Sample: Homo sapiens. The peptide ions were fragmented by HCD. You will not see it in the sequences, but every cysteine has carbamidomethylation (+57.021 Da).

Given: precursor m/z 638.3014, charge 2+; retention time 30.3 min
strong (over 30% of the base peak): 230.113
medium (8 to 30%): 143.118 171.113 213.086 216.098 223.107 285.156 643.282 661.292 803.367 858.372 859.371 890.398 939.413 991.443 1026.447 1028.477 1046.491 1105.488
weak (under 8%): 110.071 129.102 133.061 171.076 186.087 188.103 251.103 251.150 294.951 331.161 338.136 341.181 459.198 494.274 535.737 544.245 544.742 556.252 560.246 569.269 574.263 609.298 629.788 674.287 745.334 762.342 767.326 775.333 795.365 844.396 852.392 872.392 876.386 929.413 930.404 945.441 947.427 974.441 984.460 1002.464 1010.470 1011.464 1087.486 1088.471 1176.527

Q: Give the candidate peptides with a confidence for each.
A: {"VANTSSFHTTPN": "confident, 99%"}

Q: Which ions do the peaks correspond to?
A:
110.071 → immonium H
133.061 → y1
143.118 → a2
171.113 → b2
186.087 → int. AN
188.103 → int. NT-CO
213.086 → y2-NH3
216.098 → int. NT
230.113 → y2
285.156 → b3
331.161 → y3
459.198 → int. SSFH
544.245 → y10-H2O++
544.742 → y10-H2O++ M+1
569.269 → y5
629.788 → p-NH3++
803.367 → y7
844.396 → b8
872.392 → y8-H2O
890.398 → y8
945.441 → b9
991.443 → y9
1028.477 → b10-H2O
1046.491 → b10
1087.486 → y10-H2O
1088.471 → y10-NH3
1105.488 → y10
1176.527 → y11

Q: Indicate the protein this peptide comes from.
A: Mitotic checkpoint serine/threonine-protein kinase BUB1 (BUB1, O43683), residues 432 to 443.

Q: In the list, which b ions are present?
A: b2, b3, b8, b9 and b10.

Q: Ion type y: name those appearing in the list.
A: y1, y2, y3, y5, y7, y8, y9, y10 and y11.